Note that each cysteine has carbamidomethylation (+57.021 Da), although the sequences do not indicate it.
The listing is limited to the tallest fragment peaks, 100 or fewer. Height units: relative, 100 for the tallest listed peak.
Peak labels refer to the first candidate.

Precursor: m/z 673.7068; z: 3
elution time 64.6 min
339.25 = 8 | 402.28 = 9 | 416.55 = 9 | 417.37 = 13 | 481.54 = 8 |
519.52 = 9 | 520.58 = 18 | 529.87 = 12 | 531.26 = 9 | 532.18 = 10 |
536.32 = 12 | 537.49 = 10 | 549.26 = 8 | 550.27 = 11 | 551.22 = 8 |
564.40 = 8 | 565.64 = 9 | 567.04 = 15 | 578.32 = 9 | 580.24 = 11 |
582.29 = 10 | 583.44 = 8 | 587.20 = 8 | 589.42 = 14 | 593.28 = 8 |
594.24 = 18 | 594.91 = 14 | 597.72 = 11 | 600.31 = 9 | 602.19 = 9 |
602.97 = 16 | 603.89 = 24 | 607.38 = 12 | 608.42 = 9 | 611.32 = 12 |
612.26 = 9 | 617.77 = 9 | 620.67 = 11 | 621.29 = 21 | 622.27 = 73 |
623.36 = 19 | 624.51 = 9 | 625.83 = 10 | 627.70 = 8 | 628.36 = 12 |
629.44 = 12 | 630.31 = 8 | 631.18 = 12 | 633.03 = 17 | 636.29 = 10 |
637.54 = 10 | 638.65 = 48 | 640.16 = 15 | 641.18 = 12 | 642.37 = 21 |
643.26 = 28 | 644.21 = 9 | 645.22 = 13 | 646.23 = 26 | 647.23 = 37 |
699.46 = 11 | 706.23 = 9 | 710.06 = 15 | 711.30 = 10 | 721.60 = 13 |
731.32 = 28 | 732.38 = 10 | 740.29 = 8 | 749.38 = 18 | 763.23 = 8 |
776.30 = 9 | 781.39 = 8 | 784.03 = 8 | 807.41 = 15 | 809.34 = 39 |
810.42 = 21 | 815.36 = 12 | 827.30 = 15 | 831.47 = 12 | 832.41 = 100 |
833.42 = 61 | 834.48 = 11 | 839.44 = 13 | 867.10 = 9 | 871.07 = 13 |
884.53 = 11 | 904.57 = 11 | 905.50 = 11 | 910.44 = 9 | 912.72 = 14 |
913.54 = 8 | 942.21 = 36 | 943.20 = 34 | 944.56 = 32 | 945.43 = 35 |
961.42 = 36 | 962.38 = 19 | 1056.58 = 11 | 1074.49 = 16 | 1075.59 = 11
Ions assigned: 622.27 [y6+]; 832.41 [y8+]; 961.42 [y9+]; 1074.49 [y10+]; 942.21 [y17++]; 550.27 [b5+]; 809.34 [b7+]; 945.43 [b8+]; 529.87 [b9++]; 594.24 [b10++]; 699.46 [b12++]; 884.53 [b16++]; 815.36 [y8-NH3+]; 532.18 [b5-H2O+]; 781.39 [a7+]; 623.36 [y6+ isotope]; 810.42 [b7+ isotope]; 833.42 [y8+ isotope]; 962.38 [y9+ isotope]; 1075.59 [y10+ isotope]
Best match: K(+8.01)GQEVCVK(+8.01)IEPIPGESPK(+8.01) [high]
Molecular formula: C69[13C]18H147N17[15N]6O28S; Calculated monoisotopic mass: 2018.0933 Da; Bond coverage: 8 of 17; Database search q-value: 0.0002; Protein match: Eukaryotic translation initiation factor 5B (EIF5B, O60841); Protein positions: 1153-1170

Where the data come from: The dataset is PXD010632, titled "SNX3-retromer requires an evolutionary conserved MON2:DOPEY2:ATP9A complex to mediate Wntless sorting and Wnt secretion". The sample was prepared from Homo sapiens. Sample conditions: strain: RPE-1; material: cell lysate; extract: GFP nanotrap immunoprecipitation; silac channels: GFP (light), GFP-SNX3 (medium), GFP-SNX12 (heavy). The protease used was trypsin. Spectra were acquired by CID fragmentation; the instrument was LTQ Orbitrap Velos. Fragment tolerance: 0.5 m/z.